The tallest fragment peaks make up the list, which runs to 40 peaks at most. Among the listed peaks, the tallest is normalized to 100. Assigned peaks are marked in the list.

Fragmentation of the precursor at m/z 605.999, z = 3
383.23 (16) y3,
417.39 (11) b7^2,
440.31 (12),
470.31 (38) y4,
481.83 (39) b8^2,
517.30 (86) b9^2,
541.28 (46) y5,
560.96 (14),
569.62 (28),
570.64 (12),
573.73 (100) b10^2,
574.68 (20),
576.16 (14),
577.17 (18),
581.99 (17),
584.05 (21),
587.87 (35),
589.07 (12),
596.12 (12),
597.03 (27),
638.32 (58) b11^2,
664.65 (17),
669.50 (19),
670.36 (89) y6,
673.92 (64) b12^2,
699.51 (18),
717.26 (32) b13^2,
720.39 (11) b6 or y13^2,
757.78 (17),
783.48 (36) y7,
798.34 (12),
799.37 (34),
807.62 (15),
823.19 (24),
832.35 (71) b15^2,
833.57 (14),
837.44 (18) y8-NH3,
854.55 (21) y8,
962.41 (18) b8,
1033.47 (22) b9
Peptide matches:
  TIR[+6.0201]PMDIEAIEASVMK[+6.0201] (99%)
Modifications: a heavy SILAC label on R3 and a heavy SILAC label on K16 | Formula: C65[13C]12H134N20O25S2 | Monoisotopic mass: 1814.9673 Da | Backbone bonds with an ion: 8 of 15 | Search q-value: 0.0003 | From protein: Pyruvate dehydrogenase E1 component subunit beta, mitochondrial (Pdhb, Q9D051) | Protein positions: 270-285 | Neutral mass: 1814.975 Da | Residues whose order the peaks leave open: T1-I7, V14-M15

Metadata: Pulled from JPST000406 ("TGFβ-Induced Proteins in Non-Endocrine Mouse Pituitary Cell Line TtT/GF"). Sample species: Mus musculus. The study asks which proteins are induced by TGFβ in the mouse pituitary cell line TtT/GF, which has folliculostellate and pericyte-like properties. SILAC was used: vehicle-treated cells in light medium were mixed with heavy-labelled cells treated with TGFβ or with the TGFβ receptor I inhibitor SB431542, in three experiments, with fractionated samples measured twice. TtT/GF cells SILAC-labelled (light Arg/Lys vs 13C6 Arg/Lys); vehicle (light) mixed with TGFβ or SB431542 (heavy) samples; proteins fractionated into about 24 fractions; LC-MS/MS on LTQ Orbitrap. The peptides result from digestion with trypsin. Data acquired on LTQ Orbitrap. Fragment tolerance: 0.5 m/z.